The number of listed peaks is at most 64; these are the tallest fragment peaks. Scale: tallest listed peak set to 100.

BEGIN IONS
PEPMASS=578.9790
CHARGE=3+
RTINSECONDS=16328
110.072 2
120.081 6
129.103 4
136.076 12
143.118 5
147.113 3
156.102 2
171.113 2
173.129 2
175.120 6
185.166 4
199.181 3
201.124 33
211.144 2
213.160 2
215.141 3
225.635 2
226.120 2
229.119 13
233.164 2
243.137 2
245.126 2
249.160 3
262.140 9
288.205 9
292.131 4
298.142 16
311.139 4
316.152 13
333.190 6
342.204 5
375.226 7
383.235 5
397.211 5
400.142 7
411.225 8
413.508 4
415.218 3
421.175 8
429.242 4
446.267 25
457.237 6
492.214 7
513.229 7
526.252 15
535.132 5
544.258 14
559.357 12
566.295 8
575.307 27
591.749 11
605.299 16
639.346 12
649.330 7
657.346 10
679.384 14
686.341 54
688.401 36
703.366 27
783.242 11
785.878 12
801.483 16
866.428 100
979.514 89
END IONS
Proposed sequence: DIIDSLVLYQEAIDK (0.99)
Cleavages seen: 13 of 14 | Observed mass: 1733.915 Da | Stretches of unproven order: D1-I2
Peak identities: [(147.113, "y1"), (262.140, "y2"), (375.226, "y3"), (446.267, "y4"), (575.307, "y5"), (703.366, "y6"), (866.428, "y7"), (979.514, "y8"), (229.119, "b2"), (342.204, "b3"), (457.237, "b4"), (544.258, "b5"), (657.346, "b6"), (129.103, "y1-H2O"), (686.341, "y6-NH3"), (526.252, "b5-H2O"), (201.124, "a2"), (185.166, "int(LV-CO)"), (213.160, "int(LV)"), (292.131, "int(YQ)"), (298.142, "int(IDS-H2O)"), (316.152, "int(IDS)"), (415.218, "int(DSLV)"), (421.175, "int(YQE)"), (492.214, "int(YQEA)"), (136.076, "Imm-Y")]

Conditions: The study covers Homo sapiens and Toxoplasma gondii RH. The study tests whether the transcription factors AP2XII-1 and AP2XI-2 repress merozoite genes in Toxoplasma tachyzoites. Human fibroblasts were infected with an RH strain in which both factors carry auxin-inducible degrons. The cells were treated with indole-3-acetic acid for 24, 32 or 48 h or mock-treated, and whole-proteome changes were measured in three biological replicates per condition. Conditions of this sample: strain: RH AP2XII-1 mAID / AP2XI-2 mAID; material: infected human foreskin fibroblast cells; genotype: AP2XII-1 and AP2XI-2 conditional double knockdown (auxin-inducible degron); treatment: indole-3-acetic acid (AP2 depletion); time: 48 h; medium: DMEM with 10% fetal bovine serum. Protease: trypsin. Instrument for these spectra: Q Exactive HF.